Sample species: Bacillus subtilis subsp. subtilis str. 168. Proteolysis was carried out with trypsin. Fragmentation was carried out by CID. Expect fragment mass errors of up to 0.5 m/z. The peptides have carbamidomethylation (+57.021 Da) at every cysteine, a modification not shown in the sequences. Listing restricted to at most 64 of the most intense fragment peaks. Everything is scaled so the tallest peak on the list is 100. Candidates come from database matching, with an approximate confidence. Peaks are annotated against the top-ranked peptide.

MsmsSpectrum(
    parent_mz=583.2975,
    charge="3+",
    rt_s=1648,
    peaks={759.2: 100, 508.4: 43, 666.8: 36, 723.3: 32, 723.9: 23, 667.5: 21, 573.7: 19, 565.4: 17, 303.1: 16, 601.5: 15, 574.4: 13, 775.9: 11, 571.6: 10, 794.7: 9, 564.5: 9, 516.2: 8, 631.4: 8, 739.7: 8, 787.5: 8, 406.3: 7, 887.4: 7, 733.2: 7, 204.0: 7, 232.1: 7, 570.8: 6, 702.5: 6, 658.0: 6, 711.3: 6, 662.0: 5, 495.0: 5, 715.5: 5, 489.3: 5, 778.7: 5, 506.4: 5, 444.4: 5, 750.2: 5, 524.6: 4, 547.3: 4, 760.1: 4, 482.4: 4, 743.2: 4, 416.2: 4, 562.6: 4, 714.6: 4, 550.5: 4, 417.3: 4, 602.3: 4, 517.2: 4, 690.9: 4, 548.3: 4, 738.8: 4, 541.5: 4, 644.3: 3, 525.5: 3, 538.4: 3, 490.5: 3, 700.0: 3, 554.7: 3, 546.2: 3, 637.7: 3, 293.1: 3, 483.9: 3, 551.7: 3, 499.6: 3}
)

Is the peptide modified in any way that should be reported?
No.

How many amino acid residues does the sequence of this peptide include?
Its length is 16 residues.

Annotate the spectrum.
y4 (516.2); y5 (631.4); y8 (887.4); y9++ (508.4); y11++ (601.5); y12++ (666.8); y13++ (723.3); y14++ (759.2); y15++ (794.7); b2 (232.1); b3 (303.1); b4 (416.2); b5 (547.3); b7 (733.2); a2 (204.0); y4 M+1 (517.2)

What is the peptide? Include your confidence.
CAALMADKGAKDLIDR 99%

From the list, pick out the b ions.
b2, b3, b4, b5 and b7.

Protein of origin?
Porphobilinogen deaminase (hemC, P16616), residues 289 to 304.

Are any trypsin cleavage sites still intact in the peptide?
2, after K8 and K11.

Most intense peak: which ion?
The ion observed at m/z 759.2 is y14++. It represents the last 14 residues (ALMADKGAKDLIDR), charge 2+.